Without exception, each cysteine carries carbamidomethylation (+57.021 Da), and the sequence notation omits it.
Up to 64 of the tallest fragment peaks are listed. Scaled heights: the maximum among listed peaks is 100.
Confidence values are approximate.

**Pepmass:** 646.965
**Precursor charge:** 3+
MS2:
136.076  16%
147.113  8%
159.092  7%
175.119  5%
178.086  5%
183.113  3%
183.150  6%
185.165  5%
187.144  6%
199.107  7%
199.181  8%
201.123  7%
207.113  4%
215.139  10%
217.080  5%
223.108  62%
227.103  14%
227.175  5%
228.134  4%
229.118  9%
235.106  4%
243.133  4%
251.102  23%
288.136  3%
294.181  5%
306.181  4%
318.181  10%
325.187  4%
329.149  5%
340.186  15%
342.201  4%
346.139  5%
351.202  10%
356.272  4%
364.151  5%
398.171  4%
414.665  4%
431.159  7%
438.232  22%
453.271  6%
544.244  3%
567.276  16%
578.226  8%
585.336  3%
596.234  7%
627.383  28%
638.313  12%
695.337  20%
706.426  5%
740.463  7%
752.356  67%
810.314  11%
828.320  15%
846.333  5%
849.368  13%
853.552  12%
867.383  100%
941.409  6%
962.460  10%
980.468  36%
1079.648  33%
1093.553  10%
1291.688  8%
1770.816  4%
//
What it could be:
  SYFSEMTLLDGGAESGFK (99%)
Molecular formula: C86H127N19O30S
Calculated mass: 1937.8717 Da
Intensity explained: 69%
Bonds covered: 13 of 17
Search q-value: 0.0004
Protein: Gelsolin-like domain-containing protein (NEMVEDRAFT_v1g243391, A7S7K4)
Organism: Nematostella vectensis
Observed mass: 1937.873 Da
Order taken from the database: S1-Y2, S4-T7
Interpreted peaks: y(1) at 147.113 | y(2) at 294.181 | y(3) at 351.202 | y(4) at 438.232 | y(5) at 567.276 | y(6) at 638.313 | y(7) at 695.337 | y(8) at 752.356 | y(9) at 867.383 | y(10) at 980.468 | y(11) at 1093.553 | b(2) at 251.102 | b(3) at 398.171 | b(7) at 846.333 | y(9)-H2O at 849.368 | y(10)-H2O at 962.460 | b(5)-H2O at 596.234 | b(7)-H2O at 828.320 | b(8)-H2O at 941.409 | a(2) at 223.108 | internal-TL-CO at 187.144 | internal-LL-CO at 199.181 | internal-LD-CO at 201.123 | internal-FS-CO at 207.113 | internal-TL at 215.139 | internal-SE at 217.080 | internal-LL at 227.175 | internal-LD at 229.118 | internal-FS at 235.106 | internal-LLD at 342.201 | internal-FSE-H2O at 346.139 | internal-FSE at 364.151 | Imm-Y at 136.076

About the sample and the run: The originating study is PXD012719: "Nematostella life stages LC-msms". The sample analysed here came from Nematostella vectensis. The sample was digested using trypsin. Source instrument: Q Exactive. Fragment m/z values are singly charged equivalents where a charge could be assigned, and as recorded otherwise.